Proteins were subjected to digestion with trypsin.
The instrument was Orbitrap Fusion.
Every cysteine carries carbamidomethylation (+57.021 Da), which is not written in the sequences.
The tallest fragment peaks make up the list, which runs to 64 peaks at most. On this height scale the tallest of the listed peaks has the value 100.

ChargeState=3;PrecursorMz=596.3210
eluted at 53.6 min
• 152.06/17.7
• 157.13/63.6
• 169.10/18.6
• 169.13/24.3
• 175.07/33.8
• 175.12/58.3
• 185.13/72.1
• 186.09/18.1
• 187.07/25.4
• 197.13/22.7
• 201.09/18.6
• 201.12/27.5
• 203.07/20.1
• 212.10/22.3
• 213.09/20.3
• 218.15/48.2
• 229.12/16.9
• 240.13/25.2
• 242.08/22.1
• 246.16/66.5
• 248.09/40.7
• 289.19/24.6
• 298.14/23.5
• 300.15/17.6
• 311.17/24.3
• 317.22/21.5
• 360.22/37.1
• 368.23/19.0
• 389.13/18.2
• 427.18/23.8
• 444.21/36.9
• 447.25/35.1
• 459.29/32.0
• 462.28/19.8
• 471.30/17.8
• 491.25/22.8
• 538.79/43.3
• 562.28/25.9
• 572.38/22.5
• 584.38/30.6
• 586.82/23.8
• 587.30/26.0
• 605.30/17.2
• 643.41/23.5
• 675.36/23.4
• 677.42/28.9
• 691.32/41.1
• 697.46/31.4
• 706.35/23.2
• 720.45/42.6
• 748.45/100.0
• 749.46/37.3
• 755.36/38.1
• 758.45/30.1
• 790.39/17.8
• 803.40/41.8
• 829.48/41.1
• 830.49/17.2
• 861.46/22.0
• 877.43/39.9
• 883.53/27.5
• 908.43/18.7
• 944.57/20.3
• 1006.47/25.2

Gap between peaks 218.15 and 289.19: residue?
Measured gap 71.04 versus residue mass 71.04: a match to alanine (A).

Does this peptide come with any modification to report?
No modification to report.

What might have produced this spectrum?
KQKEMQGQADAIVAAAK - secure

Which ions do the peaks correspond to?
ion	m/z
y2-NH3	201.12
y2	218.15
b2-NH3	240.13
y3	289.19
y4	360.22
b3-NH3	368.23
y5	459.29
y6	572.38
y7	643.41
y8	758.45
y9	829.48
Probable co-eluting peptide: LAESVEASADAK (2+), giving b2 185.13, y5 491.25, y6 562.28, y7 691.32, y8 790.39, y9 877.43, y10 1006.47